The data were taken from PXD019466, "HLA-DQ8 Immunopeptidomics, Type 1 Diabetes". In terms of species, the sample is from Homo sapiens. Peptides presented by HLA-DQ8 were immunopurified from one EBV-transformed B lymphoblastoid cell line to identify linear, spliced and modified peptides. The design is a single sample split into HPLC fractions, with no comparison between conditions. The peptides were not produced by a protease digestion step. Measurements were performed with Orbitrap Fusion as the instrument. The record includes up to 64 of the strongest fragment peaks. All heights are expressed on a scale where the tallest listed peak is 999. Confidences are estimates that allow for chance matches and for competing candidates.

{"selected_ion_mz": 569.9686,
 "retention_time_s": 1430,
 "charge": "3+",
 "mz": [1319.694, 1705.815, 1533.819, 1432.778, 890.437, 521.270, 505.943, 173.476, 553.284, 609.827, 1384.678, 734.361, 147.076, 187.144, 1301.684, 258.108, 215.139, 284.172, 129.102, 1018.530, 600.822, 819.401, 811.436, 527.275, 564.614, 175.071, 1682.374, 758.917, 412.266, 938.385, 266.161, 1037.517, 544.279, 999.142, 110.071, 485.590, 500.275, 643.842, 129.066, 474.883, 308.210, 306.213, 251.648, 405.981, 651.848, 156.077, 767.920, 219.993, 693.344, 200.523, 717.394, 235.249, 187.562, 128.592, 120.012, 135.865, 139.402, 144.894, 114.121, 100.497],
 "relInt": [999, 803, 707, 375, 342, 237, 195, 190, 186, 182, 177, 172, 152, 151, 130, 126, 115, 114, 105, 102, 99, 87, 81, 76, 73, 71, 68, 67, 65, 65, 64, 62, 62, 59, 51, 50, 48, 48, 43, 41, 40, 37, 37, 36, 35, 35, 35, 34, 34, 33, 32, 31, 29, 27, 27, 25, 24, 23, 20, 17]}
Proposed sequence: SSTLTLSKADYEKHK, 99%
Mods: none
Formula: C74H122N20O26
Precursor mass error: +0.0 ppm
Share of listed intensity explained: 57%
Precursor neutral mass: 1706.884 Da
Residues the ladder does not order: D10-E12, H14-K15
Matched peaks:
- y2, 284.172
- y3, 412.266
- y6, 819.401
- y7, 890.437
- y8, 1018.530
- y9++, 553.284
- y10++, 609.827
- y11, 1319.694
- y12, 1432.778
- y13, 1533.819
- b2, 175.071
- y1-H2O, 129.102
- y2-H2O, 266.161
- y9-H2O++, 544.279
- y10-H2O++, 600.822
- y11-H2O, 1301.684
- b3-H2O, 258.108
- a2, 147.076
- internal TL-CO, 187.144
- internal TL, 215.139
- imm(H), 110.071